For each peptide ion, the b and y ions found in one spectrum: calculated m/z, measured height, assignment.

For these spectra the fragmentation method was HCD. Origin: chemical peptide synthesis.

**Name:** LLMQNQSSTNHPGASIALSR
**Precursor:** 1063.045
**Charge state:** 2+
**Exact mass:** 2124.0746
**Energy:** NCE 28
| ProductMz | I (%) | assignment |
| ----- | ----- | ----- |
| 871.500 | 100 | y9+ |
| 949.961 | 27 | y18++ |
| 1008.559 | 18 | y10+ |
| 1254.590 | 36 | b11+ |
| 1397.713 | 9 | y14+ |

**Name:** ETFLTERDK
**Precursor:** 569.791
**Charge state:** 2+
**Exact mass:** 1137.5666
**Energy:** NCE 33
| ProductMz | I (%) | assignment |
| ----- | ----- | ----- |
| 147.113 | 4 | y1+ |
| 231.098 | 15 | b2+ |
| 262.140 | 2 | y2+ |
| 324.669 | 3 | y5++ |
| 378.166 | 6 | b3+ |
| 381.211 | 8 | y6++ |
| 418.241 | 11 | y3+ |
| 454.745 | 20 | y7++ |
| 505.269 | 10 | y8++ |
| 547.283 | 21 | y4+ |
| 648.331 | 100 | y5+ |
| 761.415 | 57 | y6+ |
| 908.484 | 39 | y7+ |
| 992.468 | 4 | b8+ |
| 1009.531 | 3 | y8+ |

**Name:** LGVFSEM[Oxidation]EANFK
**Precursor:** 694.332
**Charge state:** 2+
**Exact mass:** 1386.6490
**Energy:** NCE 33
| ProductMz | I (%) | assignment |
| ----- | ----- | ----- |
| 147.113 | 30 | y1+ |
| 171.113 | 47 | b2+ |
| 270.181 | 73 | b3+ |
| 294.181 | 29 | y2+ |
| 408.224 | 30 | y3+ |
| 417.250 | 4 | b4+ |
| 479.261 | 29 | y4+ |
| 486.211 | 5 | y8++ |
| 504.282 | 10 | b5+ |
| 559.745 | 17 | y9++ |
| 608.304 | 22 | y5+ |
| 755.339 | 24 | y6+ |
| 884.382 | 31 | y7+ |
| 971.414 | 100 | y8+ |
| 1118.482 | 66 | y9+ |
| 1274.572 | 26 | y11+ |

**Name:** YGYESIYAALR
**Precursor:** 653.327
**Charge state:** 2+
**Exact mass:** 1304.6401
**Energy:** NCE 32
| ProductMz | I (%) | assignment |
| ----- | ----- | ----- |
| 175.119 | 18 | y1+ |
| 221.092 | 38 | b2+ |
| 288.203 | 9 | y2+ |
| 359.240 | 11 | y3+ |
| 384.155 | 18 | b3+ |
| 430.277 | 25 | y4+ |
| 513.198 | 6 | b4+ |
| 593.341 | 77 | y5+ |
| 600.230 | 2 | b5+ |
| 706.425 | 32 | y6+ |
| 793.457 | 100 | y7+ |
| 922.499 | 60 | y8+ |
| 1085.563 | 15 | y9+ |
| 1142.584 | 31 | y10+ |

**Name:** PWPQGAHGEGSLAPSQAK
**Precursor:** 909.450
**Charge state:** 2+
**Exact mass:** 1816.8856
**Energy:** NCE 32
| ProductMz | I (%) | assignment |
| ----- | ----- | ----- |
| 147.113 | 4 | y1+ |
| 218.150 | 3 | y2+ |
| 284.139 | 18 | b2+ |
| 530.293 | 41 | y5+ |
| 591.299 | 7 | y12++ |
| 601.330 | 11 | y6+ |
| 637.309 | 3 | b6+ |
| 655.328 | 8 | y14++ |
| 719.358 | 3 | y15++ |
| 767.884 | 100 | y16++ |
| 774.368 | 4 | b7+ |
| 858.468 | 9 | y9+ |
| 860.924 | 8 | y17++ |
| 960.432 | 3 | b9+ |
| 1044.532 | 15 | y11+ |
| 1181.591 | 16 | y12+ |
| 1288.607 | 12 | b13+ |
| 1309.650 | 11 | y14+ |
| 1534.761 | 17 | y16+ |

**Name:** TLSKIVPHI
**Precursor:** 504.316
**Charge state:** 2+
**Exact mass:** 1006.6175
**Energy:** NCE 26
| ProductMz | I (%) | assignment |
| ----- | ----- | ----- |
| 132.102 | 3 | y1+ |
| 215.139 | 46 | b2+ |
| 269.161 | 19 | y2+ |
| 302.171 | 10 | b3+ |
| 353.734 | 8 | y6++ |
| 366.214 | 87 | y3+ |
| 370.239 | 2 | b7++ |
| 397.250 | 81 | y7++ |
| 430.266 | 11 | b4+ |
| 438.769 | 95 | b8++ |
| 453.792 | 16 | y8++ |
| 465.282 | 22 | y4+ |
| 543.350 | 13 | b5+ |
| 578.366 | 29 | y5+ |
| 642.419 | 35 | b6+ |
| 706.461 | 17 | y6+ |
| 739.471 | 22 | b7+ |
| 793.493 | 100 | y7+ |
| 876.530 | 7 | b8+ |
| 906.577 | 2 | y8+ |

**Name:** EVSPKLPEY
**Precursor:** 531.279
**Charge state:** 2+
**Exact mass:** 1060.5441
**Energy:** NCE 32
| ProductMz | I (%) | assignment |
| ----- | ----- | ----- |
| 182.081 | 100 | y1+ |
| 229.118 | 29 | b2+ |
| 311.124 | 5 | y2+ |
| 316.150 | 3 | b3+ |
| 373.708 | 25 | y6++ |
| 408.177 | 65 | y3+ |
| 417.224 | 3 | y7++ |
| 521.261 | 19 | y4+ |
| 541.298 | 2 | b5+ |
| 649.356 | 15 | y5+ |
| 654.382 | 11 | b6+ |
| 746.408 | 41 | y6+ |
| 751.435 | 2 | b7+ |
| 833.440 | 46 | y7+ |
| 880.477 | 9 | b8+ |

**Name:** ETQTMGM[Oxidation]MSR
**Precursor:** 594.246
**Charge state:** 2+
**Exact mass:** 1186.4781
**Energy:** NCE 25
| ProductMz | I (%) | assignment |
| ----- | ----- | ----- |
| 175.119 | 8 | y1+ |
| 231.098 | 12 | b2+ |
| 262.151 | 27 | y2+ |
| 359.156 | 7 | b3+ |
| 364.648 | 7 | y6++ |
| 393.191 | 28 | y3+ |
| 415.172 | 10 | y7++ |
| 460.204 | 7 | b4+ |
| 479.201 | 23 | y8++ |
| 529.725 | 12 | y9++ |
| 540.227 | 11 | y4+ |
| 591.244 | 2 | b5+ |
| 597.248 | 100 | y5+ |
| 728.289 | 73 | y6+ |
| 795.301 | 3 | b7+ |
| 829.336 | 95 | y7+ |
| 926.342 | 1 | b8+ |
| 957.395 | 26 | y8+ |

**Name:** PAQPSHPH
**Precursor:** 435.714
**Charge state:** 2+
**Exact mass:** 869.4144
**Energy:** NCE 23
| ProductMz | I (%) | assignment |
| ----- | ----- | ----- |
| 156.077 | 17 | y1+ |
| 169.097 | 23 | b2+ |
| 253.130 | 38 | y2+ |
| 297.156 | 66 | b3+ |
| 351.670 | 8 | y6++ |
| 387.188 | 4 | y7++ |
| 477.220 | 4 | y4+ |
| 574.273 | 100 | y5+ |
| 618.299 | 23 | b6+ |
| 702.332 | 15 | y6+ |
| 773.369 | 25 | y7+ |